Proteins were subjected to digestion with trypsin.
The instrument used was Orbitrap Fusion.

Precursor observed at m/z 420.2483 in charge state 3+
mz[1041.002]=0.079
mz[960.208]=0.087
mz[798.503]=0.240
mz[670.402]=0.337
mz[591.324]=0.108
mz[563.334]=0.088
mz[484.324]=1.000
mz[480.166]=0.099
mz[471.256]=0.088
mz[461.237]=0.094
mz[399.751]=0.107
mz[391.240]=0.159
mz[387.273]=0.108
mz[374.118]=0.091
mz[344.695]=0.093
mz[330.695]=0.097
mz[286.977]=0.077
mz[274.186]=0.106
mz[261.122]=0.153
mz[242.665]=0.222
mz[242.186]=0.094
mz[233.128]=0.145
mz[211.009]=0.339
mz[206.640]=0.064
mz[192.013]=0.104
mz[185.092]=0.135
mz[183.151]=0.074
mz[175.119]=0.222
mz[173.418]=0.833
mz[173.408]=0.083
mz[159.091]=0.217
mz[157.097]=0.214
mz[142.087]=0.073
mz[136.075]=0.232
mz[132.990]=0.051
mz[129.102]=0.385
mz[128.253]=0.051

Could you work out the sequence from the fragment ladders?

Neutral precursor mass: 1257.723 Da, from m/z 420.2483 at charge 3+.

Beginning at water plus a proton (19.018), read the y ions from the C-terminus:
y1 175.119: +156.101 = R
y2 274.186: +99.067 = V
y3 387.273: +113.087 = L/I
y4 484.324: +97.051 = P
y5 670.402: +186.078 = W
y6 798.503: +128.101 = K
Step from the final y ion to the whole peptide (MH+): 460.23 = an unresolved gap

b fragments, read from the N-terminus, starting with one proton (1.007):
b2 185.092: +184.085 = a gap that fits P + S (order open)
b4 461.237: +276.145 = a gap that fits L/I + Y (order open)

Together the steps give <184.085><276.145>KWPLVR, with each open stretch written as its mass. L stands for leucine or isoleucine, which have the same mass.

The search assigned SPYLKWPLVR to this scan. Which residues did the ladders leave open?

184.085: SP, 184.085 by calculation
276.145: YL, 276.147 by calculation
Total: 1257.723 Da calculated, 1257.723 Da from the precursor.

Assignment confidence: near certain, 99%
Labelled peaks: y1 at 175.119; y2 at 274.186; y3 at 387.273; y4 at 484.324; y4^2 at 242.665; y5 at 670.402; y6 at 798.503; y6^2 at 399.751; b2 at 185.092; b4 at 461.237; y6-17^2 at 391.240; a2 at 157.097; internal PY-28 at 233.128; internal LK at 242.186; internal PY at 261.122; internal YLKW at 591.324; immonium Y at 136.075; immonium W at 159.091